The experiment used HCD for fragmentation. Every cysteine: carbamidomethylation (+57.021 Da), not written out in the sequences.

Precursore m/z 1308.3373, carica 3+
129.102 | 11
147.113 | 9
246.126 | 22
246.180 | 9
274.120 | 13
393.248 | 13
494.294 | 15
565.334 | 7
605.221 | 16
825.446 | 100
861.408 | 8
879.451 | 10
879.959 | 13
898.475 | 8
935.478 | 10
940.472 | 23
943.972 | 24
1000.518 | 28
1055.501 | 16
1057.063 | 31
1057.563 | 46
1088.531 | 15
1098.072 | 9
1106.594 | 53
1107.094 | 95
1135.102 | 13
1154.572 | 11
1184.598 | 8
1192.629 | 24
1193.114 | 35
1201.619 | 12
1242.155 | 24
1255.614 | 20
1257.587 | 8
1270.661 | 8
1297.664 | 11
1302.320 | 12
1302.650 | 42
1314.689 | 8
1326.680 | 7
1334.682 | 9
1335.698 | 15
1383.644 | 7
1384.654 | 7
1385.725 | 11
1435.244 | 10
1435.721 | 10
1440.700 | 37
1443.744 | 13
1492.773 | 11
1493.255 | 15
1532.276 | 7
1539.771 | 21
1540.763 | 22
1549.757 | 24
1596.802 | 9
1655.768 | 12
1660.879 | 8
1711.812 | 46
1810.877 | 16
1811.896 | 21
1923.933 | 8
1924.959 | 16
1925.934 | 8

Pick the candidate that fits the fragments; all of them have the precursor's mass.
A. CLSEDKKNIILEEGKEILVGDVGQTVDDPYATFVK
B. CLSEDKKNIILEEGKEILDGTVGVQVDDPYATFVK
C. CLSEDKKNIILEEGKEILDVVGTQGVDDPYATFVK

A, CLSEDKKNIILEEGKEILVGDVGQTVDDPYATFVK. Count of matched b and y ions: 33 for A, 23 for B and 26 for C.

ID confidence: near certain
Peak labels: 129.102 y1-H2O; 147.113 y1; 246.126 a2; 246.180 y2; 274.120 b2; 393.248 y3; 494.294 y4; 565.334 y5; 605.221 b5; 825.446 y7; 861.408 b7; 879.451 b15²⁺; 879.959 b15²⁺ isotope; 940.472 y8; 943.972 b16²⁺; 1000.518 b17²⁺; 1055.501 y9; 1057.063 b18²⁺; 1057.563 b18²⁺ isotope; 1088.531 b9; 1098.072 b19-NH3²⁺; 1106.594 b19²⁺; 1107.094 b19²⁺ isotope; 1135.102 b20²⁺; 1154.572 y10; 1184.598 b10-NH3; 1192.629 b21²⁺; 1201.619 b10; 1242.155 b22²⁺; 1255.614 y11; 1270.661 b23²⁺; 1297.664 b11-NH3; 1302.320 p-H2O³⁺; 1302.650 p-NH3³⁺; 1314.689 b11; 1334.682 b24²⁺; 1440.700 y13; 1443.744 b12; 1539.771 y14; 1540.763 b28-H2O²⁺; 1549.757 b28²⁺; 1711.812 y16; 1810.877 y17; 1923.933 y18